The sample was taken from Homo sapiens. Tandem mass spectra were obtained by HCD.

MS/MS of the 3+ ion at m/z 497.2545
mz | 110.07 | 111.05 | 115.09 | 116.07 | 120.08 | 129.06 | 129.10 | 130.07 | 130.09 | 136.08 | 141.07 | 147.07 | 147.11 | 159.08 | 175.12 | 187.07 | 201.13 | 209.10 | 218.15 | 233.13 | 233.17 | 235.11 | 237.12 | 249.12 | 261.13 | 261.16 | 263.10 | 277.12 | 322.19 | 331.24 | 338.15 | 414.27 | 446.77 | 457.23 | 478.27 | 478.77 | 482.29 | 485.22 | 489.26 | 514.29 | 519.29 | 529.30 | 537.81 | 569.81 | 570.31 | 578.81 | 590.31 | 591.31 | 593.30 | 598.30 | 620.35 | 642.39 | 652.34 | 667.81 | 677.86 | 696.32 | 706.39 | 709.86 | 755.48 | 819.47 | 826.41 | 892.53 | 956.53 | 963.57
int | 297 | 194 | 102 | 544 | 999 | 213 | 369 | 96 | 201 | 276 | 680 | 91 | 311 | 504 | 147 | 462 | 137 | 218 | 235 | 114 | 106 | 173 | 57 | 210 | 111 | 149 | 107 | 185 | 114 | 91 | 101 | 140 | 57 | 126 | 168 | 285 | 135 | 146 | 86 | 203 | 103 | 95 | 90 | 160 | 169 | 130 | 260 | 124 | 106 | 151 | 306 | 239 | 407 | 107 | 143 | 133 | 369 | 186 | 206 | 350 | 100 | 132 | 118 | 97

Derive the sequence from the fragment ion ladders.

Precursor neutral mass is 1488.742 Da (m/z 497.2545, charge state 3+).

Stepping through the y ions from the C-terminus, beginning from water plus a proton (19.018):
y1 147.11: +128.09 = K
y2 218.15: +71.04 = A
y3 331.24: +113.09 = L/I
y4 478.27: +147.03 = M(+15.99)
y5 593.30: +115.03 = D
y6 706.39: +113.09 = L/I
y7 819.47: +113.08 = L/I
y8 956.53: +137.06 = H
How far from the last y ion to MH+? 533.22 = a stretch of undetermined residues

Result: [gap 533.22]HLLDM[Oxidation]LAK, incomplete where a mass is shown. L is written for L/I.

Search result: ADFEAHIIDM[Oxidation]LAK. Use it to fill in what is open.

533.22 Da is ADFEA, whose residues add up to 533.212.
Whole peptide: calculated 1488.728 Da, measured 1488.742.

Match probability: 0.99
Annotation: 110.07 -> H immonium; 120.08 -> F immonium; 129.10 -> y1-18; 130.09 -> y1-17; 147.11 -> y1; 159.08 -> a2; 187.07 -> b2; 201.13 -> y2-17; 209.10 -> int AH; 218.15 -> y2; 235.11 -> int DF-28; 249.12 -> int FE-28; 261.13 -> int M[Oxidation]L; 263.10 -> int DF; 277.12 -> int FE; 322.19 -> int AHI; 331.24 -> y3; 338.15 -> int EAH; 414.27 -> y4-64; 446.77 -> y8-64^2; 478.27 -> y4; 478.77 -> y8^2; 482.29 -> y9-64^2; 485.22 -> int FEAH; 514.29 -> y9^2; 529.30 -> y5-64; 569.81 -> y10-18^2; 570.31 -> y10-18^2 13C; 578.81 -> y10^2; 593.30 -> y5; 620.35 -> y11-64^2; 642.39 -> y6-64; 652.34 -> y11^2; 677.86 -> y12-64^2; 706.39 -> y6; 709.86 -> y12^2; 755.48 -> y7-64; 819.47 -> y7; 892.53 -> y8-64; 956.53 -> y8; 963.57 -> y9-64